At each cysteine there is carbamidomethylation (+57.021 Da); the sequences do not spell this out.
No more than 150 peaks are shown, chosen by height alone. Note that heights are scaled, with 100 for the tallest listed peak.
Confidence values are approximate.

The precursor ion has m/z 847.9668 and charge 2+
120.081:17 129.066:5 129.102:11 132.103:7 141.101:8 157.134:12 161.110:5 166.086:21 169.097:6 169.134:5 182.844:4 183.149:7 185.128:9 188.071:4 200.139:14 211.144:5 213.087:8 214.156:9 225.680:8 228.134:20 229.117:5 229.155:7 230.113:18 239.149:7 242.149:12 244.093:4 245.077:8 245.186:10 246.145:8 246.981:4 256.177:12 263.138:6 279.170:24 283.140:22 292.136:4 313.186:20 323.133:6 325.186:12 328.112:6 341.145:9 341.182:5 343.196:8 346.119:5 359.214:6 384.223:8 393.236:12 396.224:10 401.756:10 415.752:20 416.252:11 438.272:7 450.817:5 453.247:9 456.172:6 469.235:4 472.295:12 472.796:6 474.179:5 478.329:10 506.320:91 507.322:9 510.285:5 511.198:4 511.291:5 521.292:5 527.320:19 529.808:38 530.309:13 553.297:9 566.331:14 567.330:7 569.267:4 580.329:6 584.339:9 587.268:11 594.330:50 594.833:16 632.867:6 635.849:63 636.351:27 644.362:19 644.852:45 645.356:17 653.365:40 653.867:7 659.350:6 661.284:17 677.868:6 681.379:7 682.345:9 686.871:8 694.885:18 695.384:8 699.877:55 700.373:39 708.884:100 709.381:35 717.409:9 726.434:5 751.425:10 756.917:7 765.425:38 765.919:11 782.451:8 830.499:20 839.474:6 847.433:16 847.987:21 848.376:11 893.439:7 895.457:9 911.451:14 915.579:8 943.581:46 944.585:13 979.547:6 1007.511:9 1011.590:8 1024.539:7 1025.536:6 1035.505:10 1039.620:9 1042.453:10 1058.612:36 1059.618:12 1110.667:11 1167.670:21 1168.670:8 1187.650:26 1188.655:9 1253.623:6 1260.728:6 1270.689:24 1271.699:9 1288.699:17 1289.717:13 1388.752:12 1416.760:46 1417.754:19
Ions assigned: [(166.086, "y1"), (279.170, "y2"), (256.177, "b2"), (393.236, "b3"), (506.320, "b4"), (717.409, "b6"), (830.499, "b7"), (415.752, "b7^2"), (943.581, "b8"), (472.295, "b8^2"), (1058.612, "b9"), (529.808, "b9^2"), (1187.650, "b10"), (594.330, "b10^2"), (1288.699, "b11"), (644.852, "b11^2"), (1416.760, "b12"), (708.884, "b12^2"), (765.425, "b13^2"), (239.149, "b2-NH3"), (521.292, "b9-NH3^2"), (1270.689, "b11-H2O"), (635.849, "b11-H2O^2"), (699.877, "b12-H2O^2"), (756.917, "b13-NH3^2"), (183.149, "internal-LP-CO"), (200.139, "internal-NL-CO"), (211.144, "internal-LP"), (214.156, "internal-QI-CO"), (228.134, "internal-NL"), (229.117, "internal-LD"), (230.113, "internal-TQ"), (242.149, "internal-QI"), (245.077, "internal-DE"), (325.186, "internal-LPN"), (343.196, "internal-TQI"), (438.272, "internal-LPNL"), (553.297, "internal-PNLLD"), (682.345, "internal-PNLLDE"), (120.081, "imm F"), (416.252, "b7^2+i"), (472.796, "b8^2+i"), (507.322, "b4+i"), (530.309, "b9^2+i"), (594.833, "b10^2+i"), (636.351, "b11-H2O^2+i"), (645.356, "b11^2+i"), (700.373, "b12-H2O^2+i"), (709.381, "b12^2+i"), (944.585, "b8+i"), (1059.618, "b9+i"), (1188.655, "b10+i"), (1271.699, "b11-H2O+i"), (1417.754, "b12+i")]
Possible peptides: {"VRHLPNLLDETQIF": 0.99}
Modified residues: none | Chemical formula: C77H123N21O22 | Error: +2.3 ppm | Cleavages seen: 11 of 13 | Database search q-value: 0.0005 | Source protein: MKI67 FHA domain-interacting nucleolar phosphoprotein (NIFK, Q9BYG3) | Protein positions: 49-62 | Organism: Homo sapiens | Order taken from the database: V1-R2, P5-N6

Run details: Organism of origin: Homo sapiens. Conditions of this sample: strain: HEK 293T; extract: chymotrypsin digest. The protein sample was treated with chymotrypsin for digestion. Setup: Q Exactive, HCD.